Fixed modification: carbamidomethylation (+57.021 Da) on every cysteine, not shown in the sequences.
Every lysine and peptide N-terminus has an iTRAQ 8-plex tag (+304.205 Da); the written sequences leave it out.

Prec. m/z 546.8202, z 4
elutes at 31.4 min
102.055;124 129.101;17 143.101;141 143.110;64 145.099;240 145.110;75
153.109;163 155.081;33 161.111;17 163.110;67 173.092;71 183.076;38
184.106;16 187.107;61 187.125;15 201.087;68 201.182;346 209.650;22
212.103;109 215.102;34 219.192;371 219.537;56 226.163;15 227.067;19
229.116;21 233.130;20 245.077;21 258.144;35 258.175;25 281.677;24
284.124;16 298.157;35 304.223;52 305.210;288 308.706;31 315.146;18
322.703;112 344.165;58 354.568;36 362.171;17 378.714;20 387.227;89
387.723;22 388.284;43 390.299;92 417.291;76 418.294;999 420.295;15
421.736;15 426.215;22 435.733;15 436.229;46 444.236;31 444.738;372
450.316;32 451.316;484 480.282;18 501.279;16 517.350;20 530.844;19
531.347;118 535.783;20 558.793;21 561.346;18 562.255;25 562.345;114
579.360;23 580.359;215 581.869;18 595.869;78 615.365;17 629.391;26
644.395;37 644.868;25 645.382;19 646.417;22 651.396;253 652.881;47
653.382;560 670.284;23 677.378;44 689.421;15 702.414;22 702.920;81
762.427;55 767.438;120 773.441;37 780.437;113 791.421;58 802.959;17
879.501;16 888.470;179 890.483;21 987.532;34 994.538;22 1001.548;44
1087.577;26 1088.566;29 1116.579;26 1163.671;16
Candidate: LPNKEDVAQ[Deamidated]EK
How sure: 0.55
Other candidates: LPNKEDVQ[Deamidated]AEK (confidence 0.45)
Two adjacent residues could be the other way round.
Peak identities under the best match:
102.06: immonium E
226.16: y1 2+
281.68: y2-H2O 2+
305.21: tag ion
390.30: a1
418.29: b1
451.32: y1
531.35: b4 2+
562.35: y2-H2O
580.36: y2
595.87: b5 2+
629.39: b3
644.87: b6-NH3 2+
653.38: b6 2+
677.38: internal KED
702.92: b7 2+
762.43: y4-H2O
773.44: internal PNKE
780.44: y4
791.42: internal NKED
802.96: b9 2+
879.50: y5
888.47: internal PNKED
987.53: internal PNKEDV
994.54: y6

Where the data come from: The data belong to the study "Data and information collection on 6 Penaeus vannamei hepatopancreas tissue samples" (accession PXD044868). Source organism: Penaeus vannamei. Sample details: material: hepatopancreas; treatment: white spot syndrome virus infection; time: 12 h post infection. The proteins had been digested by trypsin. Instrument | Q Exactive HF.